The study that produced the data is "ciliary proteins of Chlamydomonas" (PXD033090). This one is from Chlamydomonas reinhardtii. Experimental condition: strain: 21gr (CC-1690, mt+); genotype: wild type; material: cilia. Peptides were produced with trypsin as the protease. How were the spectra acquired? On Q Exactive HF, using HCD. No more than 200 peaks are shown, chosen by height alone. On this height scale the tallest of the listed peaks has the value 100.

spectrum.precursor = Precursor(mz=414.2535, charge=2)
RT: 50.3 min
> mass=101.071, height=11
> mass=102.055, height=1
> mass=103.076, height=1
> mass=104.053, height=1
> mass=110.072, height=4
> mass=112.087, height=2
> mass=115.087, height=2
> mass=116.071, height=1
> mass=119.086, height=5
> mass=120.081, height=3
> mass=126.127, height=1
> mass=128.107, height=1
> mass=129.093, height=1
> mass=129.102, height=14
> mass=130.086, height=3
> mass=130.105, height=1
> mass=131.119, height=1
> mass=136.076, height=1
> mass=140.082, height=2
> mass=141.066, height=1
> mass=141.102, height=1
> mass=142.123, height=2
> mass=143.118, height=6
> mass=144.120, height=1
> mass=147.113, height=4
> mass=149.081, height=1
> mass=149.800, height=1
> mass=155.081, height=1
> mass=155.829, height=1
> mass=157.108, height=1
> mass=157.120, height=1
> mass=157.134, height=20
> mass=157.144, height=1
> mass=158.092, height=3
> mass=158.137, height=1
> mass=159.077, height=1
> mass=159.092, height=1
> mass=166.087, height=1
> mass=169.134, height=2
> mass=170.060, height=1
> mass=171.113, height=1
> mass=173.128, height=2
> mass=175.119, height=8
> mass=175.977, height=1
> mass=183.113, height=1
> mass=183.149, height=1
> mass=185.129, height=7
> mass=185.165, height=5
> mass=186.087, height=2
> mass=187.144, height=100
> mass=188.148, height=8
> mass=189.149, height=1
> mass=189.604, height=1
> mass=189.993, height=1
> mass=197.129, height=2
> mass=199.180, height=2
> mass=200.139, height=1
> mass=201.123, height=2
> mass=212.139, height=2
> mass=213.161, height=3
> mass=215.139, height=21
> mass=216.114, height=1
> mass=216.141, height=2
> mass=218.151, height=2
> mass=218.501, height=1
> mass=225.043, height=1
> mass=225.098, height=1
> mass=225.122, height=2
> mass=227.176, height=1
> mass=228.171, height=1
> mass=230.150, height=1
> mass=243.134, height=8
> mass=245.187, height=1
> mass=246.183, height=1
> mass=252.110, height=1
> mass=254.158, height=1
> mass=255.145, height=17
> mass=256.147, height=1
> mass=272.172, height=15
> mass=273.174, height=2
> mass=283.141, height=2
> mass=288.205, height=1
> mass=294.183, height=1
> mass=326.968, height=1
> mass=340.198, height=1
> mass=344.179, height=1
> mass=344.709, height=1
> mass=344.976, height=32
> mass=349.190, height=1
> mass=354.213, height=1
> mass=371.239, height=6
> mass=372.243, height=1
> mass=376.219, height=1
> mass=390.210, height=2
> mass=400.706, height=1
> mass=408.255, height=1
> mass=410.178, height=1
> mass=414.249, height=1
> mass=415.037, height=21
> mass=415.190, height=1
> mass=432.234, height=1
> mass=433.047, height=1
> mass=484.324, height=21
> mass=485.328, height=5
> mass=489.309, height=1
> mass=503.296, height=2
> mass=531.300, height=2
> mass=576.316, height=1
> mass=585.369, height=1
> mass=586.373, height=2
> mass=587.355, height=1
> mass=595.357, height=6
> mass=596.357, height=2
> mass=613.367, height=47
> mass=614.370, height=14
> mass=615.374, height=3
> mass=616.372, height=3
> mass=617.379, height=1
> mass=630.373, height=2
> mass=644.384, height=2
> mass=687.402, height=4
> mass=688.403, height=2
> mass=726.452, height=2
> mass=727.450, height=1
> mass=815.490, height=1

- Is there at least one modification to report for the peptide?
  No, nothing to report.

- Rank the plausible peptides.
  #1 TLELVPR - confident

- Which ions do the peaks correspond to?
  187.14 [a2] | 613.37 [y5] | 215.14 [b2] | 484.32 [y4] | 255.15 [y2-NH3] | 272.17 [y2] | 614.37 [y5+i] | 188.15 [a2+i] | 175.12 [y1] | 243.13 [internal LE] | 595.36 [y5-H2O] | 371.24 [y3] | 485.33 [y4+i] | 185.17 [internal LV-CO] | 213.16 [internal LV] | 615.37 [y5+2i] | 158.09 [y1-NH3] | 197.13 [b2-H2O] | 596.36 [y5-H2O+i] | 726.45 [y6] | 216.14 [b2+i] | 112.09 [imm. R-NH3] | 273.17 [y2+i] | 225.12 [internal LE-H2O] | 344.18 [b3] | 102.06 [imm. E] | 256.15 [y2-NH3+i] | 372.24 [y3+i] | 354.21 [y3-NH3] | 157.11 [y1-H2O] | 727.45 [y6+i] | 189.15 [a2+2i]

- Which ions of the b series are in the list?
  b2 and b3.

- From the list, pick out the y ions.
  y1, y2, y3, y4, y5 and y6.

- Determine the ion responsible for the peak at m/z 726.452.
  The annotation at m/z 726.452 is y6, which stands for the last 6 residues (LELVPR), charge 1+.

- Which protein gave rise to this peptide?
  Dynein beta chain, flagellar outer arm (ODA4, Q39565), residues 2150 to 2156; number of other genes with the same peptide: 1.